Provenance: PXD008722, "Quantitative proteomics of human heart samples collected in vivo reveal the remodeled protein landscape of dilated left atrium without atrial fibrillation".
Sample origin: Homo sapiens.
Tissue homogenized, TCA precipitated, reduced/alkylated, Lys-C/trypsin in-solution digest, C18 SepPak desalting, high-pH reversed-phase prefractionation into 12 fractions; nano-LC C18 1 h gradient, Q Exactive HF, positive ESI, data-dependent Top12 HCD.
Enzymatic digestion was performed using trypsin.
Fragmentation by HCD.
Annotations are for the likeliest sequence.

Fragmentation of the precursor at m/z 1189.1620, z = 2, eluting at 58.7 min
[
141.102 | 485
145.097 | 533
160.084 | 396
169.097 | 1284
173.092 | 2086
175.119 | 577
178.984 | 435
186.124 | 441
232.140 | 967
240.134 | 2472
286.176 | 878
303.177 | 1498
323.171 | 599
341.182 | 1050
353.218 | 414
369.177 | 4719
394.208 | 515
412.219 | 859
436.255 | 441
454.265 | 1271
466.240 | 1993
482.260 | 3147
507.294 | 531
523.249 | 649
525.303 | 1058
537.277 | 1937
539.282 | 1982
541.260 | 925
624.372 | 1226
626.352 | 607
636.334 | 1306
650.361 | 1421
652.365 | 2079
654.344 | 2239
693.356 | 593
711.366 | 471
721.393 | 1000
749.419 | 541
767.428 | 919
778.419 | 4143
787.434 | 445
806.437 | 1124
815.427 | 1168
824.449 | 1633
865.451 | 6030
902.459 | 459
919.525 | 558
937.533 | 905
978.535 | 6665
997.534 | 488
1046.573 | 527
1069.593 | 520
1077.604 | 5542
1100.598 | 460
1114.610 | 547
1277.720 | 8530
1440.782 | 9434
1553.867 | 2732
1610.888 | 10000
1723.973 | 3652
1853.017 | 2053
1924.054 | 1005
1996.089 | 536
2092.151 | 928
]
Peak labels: 175.12 = y1 +R | 232.14 = y2 +G | 303.18 = y3 +A | 466.24 = y4 +Y | 537.28 = y5 +A | 650.36 = y6 +L | 721.39 = y7 +A | 778.42 = y8 +G | 865.45 = y9 +S | 978.54 = y10 +L | 1077.60 = y11 +V | 1277.72 = y13 +SL | 1440.78 = y14 +Y | 1553.87 = y15 +L | 1610.89 = y16 +G | 1723.97 = y17 +L | 1853.02 = y18 +E | 1924.05 = y19 +A | 2092.15 = y21 +PA | 1046.57 = y21 2+ | 173.09 = b2 +TA | 286.18 = b3 +L | 454.27 = b5 +PA | 525.30 = b6 +A | 654.34 = b7 +E | 767.43 = b8 +L | 824.45 = b9 +G | 937.53 = b10 +L | 1100.60 = b11 +Y | 436.26 = b5-H2O | 507.29 = b6-H2O | 636.33 = b7-H2O | 749.42 = b8-H2O | 806.44 = b9-H2O | 919.53 = b10-H2O | 145.10 = a2 | 626.35 = a7 | 141.10 = internal PA-CO | 169.10 = internal PA | 240.13 = internal PAA | 353.22 = internal ALPA | 369.18 = internal PAAE | 482.26 = internal PAAEL | 539.28 = internal PAAELG
Sequences that fit:
- TALPAAELGLYSLVLSGALAYAGR 99%
Formula: C109H177N27O32; Theoretical neutral mass: 2376.3053 Da; Share of listed intensity explained: 88%; Bond coverage: 20 of 23; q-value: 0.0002; Protein match: Protein-cysteine N-palmitoyltransferase HHAT-like protein (HHATL, Q9HCP6); Species: Homo sapiens; Measured neutral mass: 2376.309 Da